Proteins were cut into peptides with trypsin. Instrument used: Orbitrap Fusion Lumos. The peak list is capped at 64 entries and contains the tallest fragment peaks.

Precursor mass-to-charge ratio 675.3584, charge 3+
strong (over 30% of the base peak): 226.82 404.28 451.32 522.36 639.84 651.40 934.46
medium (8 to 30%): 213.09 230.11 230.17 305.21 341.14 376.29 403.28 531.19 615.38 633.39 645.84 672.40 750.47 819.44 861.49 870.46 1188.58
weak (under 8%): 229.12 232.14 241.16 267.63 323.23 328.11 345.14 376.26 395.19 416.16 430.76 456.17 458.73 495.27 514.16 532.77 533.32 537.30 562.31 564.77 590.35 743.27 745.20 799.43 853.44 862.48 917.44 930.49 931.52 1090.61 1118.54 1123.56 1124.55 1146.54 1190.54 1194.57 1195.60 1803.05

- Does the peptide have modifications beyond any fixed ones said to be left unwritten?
  Reportable modification: yes; a TMTpro tag on the N-terminus, oxidation on M5 and a TMTpro tag on K13.

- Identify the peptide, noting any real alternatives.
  {"[TMTpro]-VPNGM[Oxidation]DPDQVEAK[TMTpro]": "secure"}

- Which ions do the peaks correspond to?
  y1+ +K[TMTpro] = 451.32; y2+ +A = 522.36; y3+ +E = 651.40; y4+ +V = 750.47; y7+ +PDQ = 1090.61; b1+ +[TMTpro]-V = 404.28; b3+ +PN = 615.38; b4+ +G = 672.40; b5+ +M[Oxidation] = 819.44; b6+ +D = 934.46; b8+ +PD = 1146.54; y3-H2O+ = 633.39; y5-NH3+ = 861.49; y5-H2O++ = 430.76; y7-NH3++ = 537.30; b6-CH4SO+ = 870.46; b6-NH3+ = 917.44; a1+ = 376.29; internal-DP = 213.09; internal-VE = 229.12; internal-DPD = 328.11; internal-PDQ = 341.14; internal-PNGM[Oxidation] = 416.16; internal-DPDQ = 456.17; internal-PNGM[Oxidation]D = 531.19; whole tag = 305.21

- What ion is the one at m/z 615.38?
  The ion b3+ accounts for m/z 615.38: the first 3 residues (VPN), charge 1+.